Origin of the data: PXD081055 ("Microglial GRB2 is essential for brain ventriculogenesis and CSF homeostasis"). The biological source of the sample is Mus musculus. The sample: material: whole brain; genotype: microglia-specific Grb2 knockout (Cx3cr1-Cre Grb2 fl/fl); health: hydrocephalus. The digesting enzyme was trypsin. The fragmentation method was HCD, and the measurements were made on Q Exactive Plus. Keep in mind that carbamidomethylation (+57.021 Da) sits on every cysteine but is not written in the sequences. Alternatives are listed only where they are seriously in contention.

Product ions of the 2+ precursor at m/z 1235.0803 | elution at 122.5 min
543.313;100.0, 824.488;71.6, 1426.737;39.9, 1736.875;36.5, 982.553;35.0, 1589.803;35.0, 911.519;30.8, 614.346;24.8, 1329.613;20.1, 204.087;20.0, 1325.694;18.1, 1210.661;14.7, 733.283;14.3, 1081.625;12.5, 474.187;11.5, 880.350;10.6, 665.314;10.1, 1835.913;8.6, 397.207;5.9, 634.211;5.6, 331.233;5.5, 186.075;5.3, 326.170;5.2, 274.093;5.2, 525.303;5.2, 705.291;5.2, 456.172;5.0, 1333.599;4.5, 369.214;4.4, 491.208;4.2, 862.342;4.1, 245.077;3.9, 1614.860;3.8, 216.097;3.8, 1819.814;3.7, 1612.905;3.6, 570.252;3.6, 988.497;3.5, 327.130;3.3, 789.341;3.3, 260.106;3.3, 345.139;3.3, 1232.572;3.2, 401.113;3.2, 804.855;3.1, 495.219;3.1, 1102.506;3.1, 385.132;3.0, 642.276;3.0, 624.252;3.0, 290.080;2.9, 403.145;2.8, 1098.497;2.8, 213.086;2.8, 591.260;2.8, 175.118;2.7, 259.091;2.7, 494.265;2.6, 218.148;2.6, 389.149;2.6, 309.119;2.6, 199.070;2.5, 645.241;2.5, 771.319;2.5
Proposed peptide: AGSEECVFYTDEVASPLAPDLAK
ID confidence: 0.99
Modifications: only the fixed ones; Error: +1.8 ppm; Intensity explained: 79%; Bonds covered: 17 of 22; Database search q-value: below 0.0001; From protein: Protein MTSS 2 (Mtss2, Q6P9S0); Protein positions: 573-595; Protein's organism: Mus musculus
Peak assignments: internal PD 213.086, b3 216.097, y2 218.148, internal DE 245.077, internal EE 259.091, internal CV 260.106, internal EC 290.080, internal PDL 326.170, b4-H2O 327.130, y3 331.233, b4 345.139, internal ASPL 369.214, internal ECV 389.149, internal LAPD 397.207, internal GSEE 403.145, b5-H2O 456.172, b5 474.187, y5-H2O 525.303, y5 543.313, y6 614.346, b6 634.211, b7 733.283, y8 824.488, b8-H2O 862.342, b8 880.350, y9 911.519, y10 982.553, y11 1081.625, y12 1210.661, y13 1325.694, y14 1426.737, y15 1589.803, y16 1736.875, y17 1835.913